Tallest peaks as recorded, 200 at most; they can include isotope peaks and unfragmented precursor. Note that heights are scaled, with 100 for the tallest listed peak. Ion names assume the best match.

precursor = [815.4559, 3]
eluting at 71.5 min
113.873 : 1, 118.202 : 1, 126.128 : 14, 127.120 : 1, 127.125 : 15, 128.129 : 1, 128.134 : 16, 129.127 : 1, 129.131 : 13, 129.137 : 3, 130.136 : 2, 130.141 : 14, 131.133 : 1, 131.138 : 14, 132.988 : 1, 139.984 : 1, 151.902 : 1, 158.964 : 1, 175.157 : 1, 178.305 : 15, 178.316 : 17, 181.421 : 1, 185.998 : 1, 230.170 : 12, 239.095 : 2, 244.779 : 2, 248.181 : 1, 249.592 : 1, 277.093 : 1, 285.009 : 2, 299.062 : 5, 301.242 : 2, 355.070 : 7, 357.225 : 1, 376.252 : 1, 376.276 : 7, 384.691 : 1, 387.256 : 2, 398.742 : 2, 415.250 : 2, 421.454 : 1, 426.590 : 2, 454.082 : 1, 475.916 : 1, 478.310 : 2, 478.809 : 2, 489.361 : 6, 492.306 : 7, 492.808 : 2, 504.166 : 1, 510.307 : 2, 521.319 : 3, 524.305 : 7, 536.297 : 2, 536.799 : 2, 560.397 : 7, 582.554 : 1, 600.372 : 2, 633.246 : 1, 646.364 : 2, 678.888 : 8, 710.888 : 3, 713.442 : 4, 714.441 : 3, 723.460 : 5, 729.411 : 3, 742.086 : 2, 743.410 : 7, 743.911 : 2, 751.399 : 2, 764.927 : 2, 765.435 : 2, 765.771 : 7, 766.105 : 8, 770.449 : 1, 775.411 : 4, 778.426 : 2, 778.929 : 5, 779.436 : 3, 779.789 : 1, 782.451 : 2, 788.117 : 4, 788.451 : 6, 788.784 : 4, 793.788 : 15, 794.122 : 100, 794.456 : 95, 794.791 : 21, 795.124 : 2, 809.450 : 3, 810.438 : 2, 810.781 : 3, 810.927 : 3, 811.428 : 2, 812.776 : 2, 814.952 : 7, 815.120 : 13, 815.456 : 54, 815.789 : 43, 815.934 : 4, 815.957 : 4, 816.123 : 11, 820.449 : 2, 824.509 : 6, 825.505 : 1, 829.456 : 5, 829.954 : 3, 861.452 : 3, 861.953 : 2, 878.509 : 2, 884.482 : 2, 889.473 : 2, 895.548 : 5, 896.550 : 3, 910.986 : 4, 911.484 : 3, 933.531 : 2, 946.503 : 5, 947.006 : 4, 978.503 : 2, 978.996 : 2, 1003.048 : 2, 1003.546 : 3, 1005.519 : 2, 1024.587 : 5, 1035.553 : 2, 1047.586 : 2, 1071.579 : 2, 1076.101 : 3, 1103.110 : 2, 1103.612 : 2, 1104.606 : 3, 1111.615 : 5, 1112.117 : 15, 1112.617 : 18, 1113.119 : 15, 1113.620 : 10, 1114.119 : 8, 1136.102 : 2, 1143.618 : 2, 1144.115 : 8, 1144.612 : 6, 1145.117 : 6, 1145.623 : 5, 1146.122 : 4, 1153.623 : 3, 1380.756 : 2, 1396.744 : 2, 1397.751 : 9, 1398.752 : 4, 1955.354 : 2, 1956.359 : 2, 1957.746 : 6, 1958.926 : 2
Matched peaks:
| m/z | ion |
|---|---|
| 376.28 | y1 +K(tmt) |
| 489.36 | y2 +L |
| 560.40 | y3 +A |
| 723.46 | y4 +Y |
| 824.51 | y5 +T |
| 895.55 | y6 +A |
| 1024.59 | y7 +E |
| 1153.62 | y8 +E |
| 1397.75 | y10 +PF |
| 415.25 | b2 +(tmt)-GQ |
| 524.31 | b5++ +M(ox)QK(tmt) |
| 646.36 | b7++ +PF |
| 710.89 | b8++ +E |
| 775.41 | b9++ +E |
| 810.93 | b10++ +A |
| 861.45 | b11++ +T |
| 978.50 | b13++ +YA |
| 933.53 | y12-NH3++ |
| 387.26 | a2 |
| 794.12 | precursor-CH4SO+++ |
| 809.45 | precursor-H2O+++ |
| 815.46 | precursor+++ |
| 230.17 | cleaved tag |
| 126.13 | tag reporter |
| 127.12 | tag reporter |
| 127.13 | tag reporter |
| 128.13 | tag reporter |
| 128.13 | tag reporter |
| 129.13 | tag reporter |
| 129.13 | tag reporter |
| 129.14 | tag reporter |
| 130.14 | tag reporter |
| 130.14 | tag reporter |
| 131.13 | tag reporter |
| 131.14 | tag reporter |
| 794.46 | precursor-CH4SO+++ iso1 |
| 794.79 | precursor-CH4SO+++ iso2 |
| 795.12 | precursor-CH4SO+++ iso3 |
| 811.43 | b10++ iso1 |
| 815.79 | precursor+++ iso1 |
| 816.12 | precursor+++ iso2 |
| 825.51 | y5 iso1 |
| 861.95 | b11++ iso1 |
| 896.55 | y6 iso1 |
| 1398.75 | y10 iso1 |
Plausible peptides:
- (tmt)-GQM(ox)QK(tmt)PFEEATYALK(tmt) (0.99)
PTMs: a TMT 6/10/11-plex tag on the N-terminus, oxidation on M3, a TMT 6/10/11-plex tag on K5 and a TMT 6/10/11-plex tag on K15 | Chemical formula: C102[13C]12H181N22[15N]3O31S | Calculated mass: 2443.3390 Da | Matched intensity: 57% | Backbone bonds with an ion: 10 of 14 | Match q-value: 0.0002 | From protein: Peptidyl-prolyl cis-trans isomerase Pin1 (PIN1, Q9SL42) | Organism: Arabidopsis thaliana | Neutral mass: 2443.346 Da | Residues whose order the peaks leave open: G1-Q2, M3-K5, P6-F7

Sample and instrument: The sample was sourced from Arabidopsis thaliana. Experimental condition: strain: Col-4; material: seedlings; genotype: wild type; medium: half-strength Murashige and Skoog, 1% sucrose, agar; fraction: 5. Digestion: trypsin. Run on Orbitrap Fusion Lumos, fragmented with HCD.